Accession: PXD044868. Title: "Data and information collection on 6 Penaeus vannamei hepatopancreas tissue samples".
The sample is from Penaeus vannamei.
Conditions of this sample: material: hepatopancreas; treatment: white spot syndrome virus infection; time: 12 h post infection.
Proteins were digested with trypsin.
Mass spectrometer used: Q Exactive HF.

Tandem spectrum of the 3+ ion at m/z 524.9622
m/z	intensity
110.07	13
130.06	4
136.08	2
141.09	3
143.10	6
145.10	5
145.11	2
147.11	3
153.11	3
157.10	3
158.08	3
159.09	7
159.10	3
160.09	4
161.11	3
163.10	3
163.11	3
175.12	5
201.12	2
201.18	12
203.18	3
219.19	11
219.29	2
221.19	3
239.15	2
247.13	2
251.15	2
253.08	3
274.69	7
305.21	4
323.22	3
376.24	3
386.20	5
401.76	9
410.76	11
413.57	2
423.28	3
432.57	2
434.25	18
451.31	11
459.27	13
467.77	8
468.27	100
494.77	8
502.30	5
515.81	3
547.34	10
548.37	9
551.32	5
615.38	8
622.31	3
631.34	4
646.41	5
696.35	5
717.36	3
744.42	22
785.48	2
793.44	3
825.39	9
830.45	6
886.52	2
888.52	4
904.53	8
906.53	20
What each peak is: 274.69 is y2++; 305.21 is whole tag; 434.25 is b1; 451.31 is y1; 548.37 is y2; 696.35 is b3; 825.39 is b4
Ranking:
1. [+304.2054]-EFDELSPK[+304.2054]: highly likely, 90%
Modified residues: an iTRAQ 8-plex tag on the N-terminus and an iTRAQ 8-plex tag on K8
Chemical formula: C57[13C]14H113N15[15N]2O22
Precursor error: -0.6 ppm
Matched intensity: 14%
Order not fixed by the main ion series: F2-D3, L5-S6